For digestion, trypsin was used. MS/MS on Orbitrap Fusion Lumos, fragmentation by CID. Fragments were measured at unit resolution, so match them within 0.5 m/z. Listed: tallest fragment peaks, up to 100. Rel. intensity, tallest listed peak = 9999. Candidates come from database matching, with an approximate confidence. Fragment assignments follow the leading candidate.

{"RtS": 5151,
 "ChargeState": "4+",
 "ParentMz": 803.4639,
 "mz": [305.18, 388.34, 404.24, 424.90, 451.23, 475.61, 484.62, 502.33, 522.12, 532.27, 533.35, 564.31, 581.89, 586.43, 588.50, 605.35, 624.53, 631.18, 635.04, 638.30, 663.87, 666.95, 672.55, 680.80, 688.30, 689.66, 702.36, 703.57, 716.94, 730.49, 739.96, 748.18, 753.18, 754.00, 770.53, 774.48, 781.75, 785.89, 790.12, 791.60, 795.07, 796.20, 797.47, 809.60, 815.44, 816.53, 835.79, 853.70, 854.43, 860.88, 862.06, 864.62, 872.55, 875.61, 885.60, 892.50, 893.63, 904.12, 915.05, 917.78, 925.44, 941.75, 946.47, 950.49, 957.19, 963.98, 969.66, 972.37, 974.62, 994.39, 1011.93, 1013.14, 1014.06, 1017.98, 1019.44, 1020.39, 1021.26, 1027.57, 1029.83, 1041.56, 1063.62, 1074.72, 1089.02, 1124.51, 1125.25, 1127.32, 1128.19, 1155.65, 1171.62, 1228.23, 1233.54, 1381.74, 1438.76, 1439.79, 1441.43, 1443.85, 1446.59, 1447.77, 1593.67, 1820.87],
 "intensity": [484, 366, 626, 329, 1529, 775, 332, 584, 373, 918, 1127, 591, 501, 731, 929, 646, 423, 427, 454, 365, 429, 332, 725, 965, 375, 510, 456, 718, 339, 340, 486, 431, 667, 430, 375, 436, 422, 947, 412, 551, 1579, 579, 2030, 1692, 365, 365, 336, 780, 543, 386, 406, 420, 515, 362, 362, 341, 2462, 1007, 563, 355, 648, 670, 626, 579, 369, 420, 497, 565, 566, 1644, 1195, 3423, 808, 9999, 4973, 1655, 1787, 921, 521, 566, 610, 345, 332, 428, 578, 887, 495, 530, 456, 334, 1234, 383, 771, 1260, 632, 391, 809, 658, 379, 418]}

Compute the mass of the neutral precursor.
It comes to 3209.826 Da, via (m/z − 1.00728) × 4.

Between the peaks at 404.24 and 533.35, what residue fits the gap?
Gap: 129.11 | Match: glutamate (E) | Residue mass: 129.04

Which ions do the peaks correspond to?
404.24 b1, 451.23 b6++, 502.33 y4, 532.27 y6++, 533.35 b2, 680.80 y15+++, 739.96 b12++, 797.47 b13++, 809.60 y11++, 893.63 y22+++, 904.12 b20+++, 1011.93 y15-H2O++ or y15-NH3++, 1013.14 b23+++, 1041.56 b8-NH3, 1063.62 y6, 1074.72 b18++, 1171.62 b9, 1233.54 y20++

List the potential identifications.
[+304.2071]-VEGRPGASLPPLDLQALEK[+304.2071]ELVDR (near certain)

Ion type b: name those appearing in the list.
b1, b2, b6, b9, b12, b13, b18, b20 and b23.

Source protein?
Pyruvate carboxylase, mitochondrial (PC, P11498), residues 974 to 997.

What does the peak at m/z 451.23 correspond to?
At m/z 451.23 the ion is b6++, which denotes the first 6 residues (VEGRPG), charge 2+.